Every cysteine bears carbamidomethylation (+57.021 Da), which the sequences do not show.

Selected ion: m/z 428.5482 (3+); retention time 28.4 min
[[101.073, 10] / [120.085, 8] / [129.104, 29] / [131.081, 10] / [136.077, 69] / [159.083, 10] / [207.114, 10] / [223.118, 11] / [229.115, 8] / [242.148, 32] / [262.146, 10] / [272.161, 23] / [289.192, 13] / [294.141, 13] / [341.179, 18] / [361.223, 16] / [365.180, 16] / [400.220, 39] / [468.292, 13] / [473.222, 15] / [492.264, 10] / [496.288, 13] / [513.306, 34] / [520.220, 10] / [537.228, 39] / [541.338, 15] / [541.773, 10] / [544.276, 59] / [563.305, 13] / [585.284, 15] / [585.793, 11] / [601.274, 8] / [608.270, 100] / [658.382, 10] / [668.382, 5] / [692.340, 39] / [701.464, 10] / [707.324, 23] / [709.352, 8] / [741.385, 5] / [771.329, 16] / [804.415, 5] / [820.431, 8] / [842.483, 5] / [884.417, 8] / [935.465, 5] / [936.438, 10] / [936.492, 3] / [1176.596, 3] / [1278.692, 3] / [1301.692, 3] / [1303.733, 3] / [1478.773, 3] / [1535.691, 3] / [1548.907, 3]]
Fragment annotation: 537.228 -> y4, 608.270 -> y5, 771.329 -> y6, 884.417 -> y7, 272.161 -> b3, 400.220 -> b4, 513.306 -> b5, 129.104 -> y1-18, 544.276 -> y5-64, 131.081 -> a2, 136.077 -> imm. Y
Ranking: {"SALQLYADQM[+15.9949]K": 0.99}
Mods: oxidation on M10
Elemental formula: C55H90N14O19S
Calculated monoisotopic mass: 1282.6227 Da
Error: +0.0 ppm
Cleavages seen: 5 of 10
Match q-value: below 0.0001
Precursor neutral mass: 1282.623 Da
Order taken from the database: S1-L3, D8-K11

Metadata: Material from Cyprinus carpio was analysed. Conditions of this sample: material: skin mucus; treatment: Ichthyophthirius multifiliis exposure by cohabitation; time: 1 day post-exposure; group: exposed 1 day. Proteins were digested with trypsin. Instrument for these spectra: TripleTOF 5600.